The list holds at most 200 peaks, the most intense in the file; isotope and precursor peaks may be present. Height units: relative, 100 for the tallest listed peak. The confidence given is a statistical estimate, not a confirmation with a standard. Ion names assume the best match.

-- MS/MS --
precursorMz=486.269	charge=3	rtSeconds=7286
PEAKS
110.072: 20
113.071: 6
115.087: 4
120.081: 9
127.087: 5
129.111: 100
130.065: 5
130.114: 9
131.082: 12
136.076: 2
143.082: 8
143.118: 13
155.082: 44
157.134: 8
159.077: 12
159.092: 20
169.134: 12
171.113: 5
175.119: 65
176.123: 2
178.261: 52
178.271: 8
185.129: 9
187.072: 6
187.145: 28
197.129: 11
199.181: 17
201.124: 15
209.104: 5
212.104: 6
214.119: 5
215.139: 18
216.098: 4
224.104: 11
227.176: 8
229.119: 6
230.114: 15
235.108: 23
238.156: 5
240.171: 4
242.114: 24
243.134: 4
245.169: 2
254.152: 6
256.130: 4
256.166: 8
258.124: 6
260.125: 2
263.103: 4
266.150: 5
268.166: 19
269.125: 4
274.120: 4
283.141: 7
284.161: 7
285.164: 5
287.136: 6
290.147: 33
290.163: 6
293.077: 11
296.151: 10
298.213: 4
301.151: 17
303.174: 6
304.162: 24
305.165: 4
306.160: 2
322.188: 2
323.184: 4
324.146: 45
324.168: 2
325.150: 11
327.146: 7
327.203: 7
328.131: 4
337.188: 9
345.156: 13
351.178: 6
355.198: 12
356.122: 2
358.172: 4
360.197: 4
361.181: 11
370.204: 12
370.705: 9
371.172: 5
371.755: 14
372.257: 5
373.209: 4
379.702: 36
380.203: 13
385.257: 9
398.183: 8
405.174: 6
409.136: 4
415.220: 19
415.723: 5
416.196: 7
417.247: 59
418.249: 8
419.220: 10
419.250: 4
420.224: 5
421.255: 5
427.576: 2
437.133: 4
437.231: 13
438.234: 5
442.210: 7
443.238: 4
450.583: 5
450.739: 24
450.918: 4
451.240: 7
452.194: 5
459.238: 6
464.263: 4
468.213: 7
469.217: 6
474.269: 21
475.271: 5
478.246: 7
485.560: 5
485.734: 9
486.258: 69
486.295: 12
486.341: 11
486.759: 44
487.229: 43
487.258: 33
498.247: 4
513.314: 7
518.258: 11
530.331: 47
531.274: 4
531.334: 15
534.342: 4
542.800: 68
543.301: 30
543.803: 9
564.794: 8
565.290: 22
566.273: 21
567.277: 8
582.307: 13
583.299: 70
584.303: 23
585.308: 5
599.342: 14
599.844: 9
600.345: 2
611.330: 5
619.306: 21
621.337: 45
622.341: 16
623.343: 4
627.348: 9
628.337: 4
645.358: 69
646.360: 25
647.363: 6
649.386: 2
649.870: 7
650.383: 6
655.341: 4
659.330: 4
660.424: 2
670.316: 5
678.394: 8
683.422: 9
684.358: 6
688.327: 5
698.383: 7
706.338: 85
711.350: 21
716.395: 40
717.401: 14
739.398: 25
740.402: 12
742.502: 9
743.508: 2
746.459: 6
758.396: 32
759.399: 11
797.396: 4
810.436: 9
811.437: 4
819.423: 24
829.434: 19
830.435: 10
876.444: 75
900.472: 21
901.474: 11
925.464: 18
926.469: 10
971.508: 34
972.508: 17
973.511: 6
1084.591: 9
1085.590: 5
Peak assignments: {"175.12": "y1", "290.15": "y2", "361.18": "y3", "474.27": "y4", "621.34": "y5", "758.40": "y6", "379.70": "y6²⁺", "829.43": "y7", "415.22": "y7²⁺", "900.47": "y8", "450.74": "y8²⁺", "971.51": "y9", "1084.59": "y10", "542.80": "y10²⁺", "599.34": "y11²⁺", "649.87": "y12²⁺", "159.08": "b2", "260.13": "b3", "373.21": "b4", "242.11": "b3-H2O", "355.20": "b4-H2O", "131.08": "a2", "214.12": "AAA internal", "256.17": "IAA internal", "298.21": "LIA internal", "327.20": "IAAA internal", "351.18": "AAAH internal", "110.07": "Imm-H", "120.08": "Imm-F", "176.12": "y1 13C", "380.20": "y6²⁺ 13C", "415.72": "y7²⁺ 13C", "451.24": "y8²⁺ 13C", "475.27": "y4 13C", "543.30": "y10²⁺ 13C", "543.80": "y10²⁺ 13C2", "599.84": "y11²⁺ 13C", "600.35": "y11²⁺ 13C2", "622.34": "y5 13C", "623.34": "y5 13C2", "759.40": "y6 13C", "830.44": "y7 13C", "901.47": "y8 13C", "972.51": "y9 13C", "973.51": "y9 13C2", "1085.59": "y10 13C"}
Sequences that fit:
- ASTLIAAAHFIADR (99%)
Mods: none | Chemical formula: C65H105N19O19 | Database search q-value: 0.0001 | Protein match: Probable farnesyl diphosphate synthase (ispA, Q2K331) | Organism: Rhizobium etli | Precursor neutral mass: 1455.785 Da | Residues whose order the peaks leave open: A1-S2

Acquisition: Sample from Rhizobium etli CFN 42. The digest was prepared with trypsin. The measurements used LTQ as the mass spectrometer and HCD for fragmentation.